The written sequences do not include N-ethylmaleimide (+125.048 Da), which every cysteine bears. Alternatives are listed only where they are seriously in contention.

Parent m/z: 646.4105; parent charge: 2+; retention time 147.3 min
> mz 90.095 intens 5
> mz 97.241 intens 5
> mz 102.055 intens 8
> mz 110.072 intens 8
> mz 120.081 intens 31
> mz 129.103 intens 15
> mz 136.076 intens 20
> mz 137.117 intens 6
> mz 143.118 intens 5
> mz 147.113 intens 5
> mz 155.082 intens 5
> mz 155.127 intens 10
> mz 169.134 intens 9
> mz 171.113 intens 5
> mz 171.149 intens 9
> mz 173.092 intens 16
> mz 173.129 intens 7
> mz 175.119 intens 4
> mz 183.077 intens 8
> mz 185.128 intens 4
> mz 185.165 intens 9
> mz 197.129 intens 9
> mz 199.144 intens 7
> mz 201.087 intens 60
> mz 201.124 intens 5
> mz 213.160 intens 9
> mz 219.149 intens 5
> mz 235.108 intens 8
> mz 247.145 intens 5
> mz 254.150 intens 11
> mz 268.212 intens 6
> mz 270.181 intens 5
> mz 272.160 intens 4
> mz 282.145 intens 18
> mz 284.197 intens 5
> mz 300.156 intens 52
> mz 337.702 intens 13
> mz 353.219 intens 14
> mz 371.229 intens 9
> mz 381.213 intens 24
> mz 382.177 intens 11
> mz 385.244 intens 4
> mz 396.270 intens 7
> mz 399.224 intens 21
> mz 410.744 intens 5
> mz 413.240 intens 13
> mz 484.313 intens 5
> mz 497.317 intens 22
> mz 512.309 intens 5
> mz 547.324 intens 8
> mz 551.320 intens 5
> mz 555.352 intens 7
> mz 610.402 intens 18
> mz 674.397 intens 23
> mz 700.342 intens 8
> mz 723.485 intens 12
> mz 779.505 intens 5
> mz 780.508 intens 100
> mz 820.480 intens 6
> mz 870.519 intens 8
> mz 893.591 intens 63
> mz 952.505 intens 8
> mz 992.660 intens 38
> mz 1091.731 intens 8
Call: EAVVLGLLTQLK(+8), 0.99
Monoisotopic mass: 1290.8002 Da
Explained intensity: 67%
Backbone bonds with an ion: 10 of 11
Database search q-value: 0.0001
Order not shown by the fragments: E1-A2
Peak identities: 155.127 [y1]; 268.212 [y2]; 396.270 [y3]; 497.317 [y4]; 610.402 [y5]; 723.485 [y6]; 780.508 [y7]; 893.591 [y8]; 992.660 [y9]; 1091.731 [y10]; 201.087 [b2]; 300.156 [b3]; 399.224 [b4]; 512.309 [b5]; 137.117 [y1-H2O]; 183.077 [b2-H2O]; 282.145 [b3-H2O]; 381.213 [b4-H2O]; 551.320 [b6-H2O]; 102.055 [a1]; 173.092 [a2]; 272.160 [a3]; 371.229 [a4]; 484.313 [a5]; 143.118 [internal AV-CO]; 171.113 [internal AV]; 171.149 [internal VV-CO]; 185.165 [internal VL-CO]; 199.144 [internal VV]; 213.160 [internal VL]; 270.181 [internal AVV]; 284.197 [internal LGL]; 385.244 [internal GLLT]

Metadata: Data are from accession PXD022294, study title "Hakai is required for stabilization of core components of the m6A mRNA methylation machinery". The analysed material came from Drosophila melanogaster. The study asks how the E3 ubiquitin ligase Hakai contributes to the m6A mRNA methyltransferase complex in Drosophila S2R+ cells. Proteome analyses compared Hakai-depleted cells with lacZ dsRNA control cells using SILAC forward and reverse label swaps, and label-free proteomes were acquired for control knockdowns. Experimental condition: strain: S2R+; material: cells; silac mix: Hakai knockdown (heavy) vs lacZ control knockdown (light), forward. The peptides come from proteins digested with trypsin. MS2 spectra: HCD, acquired on Q Exactive Plus.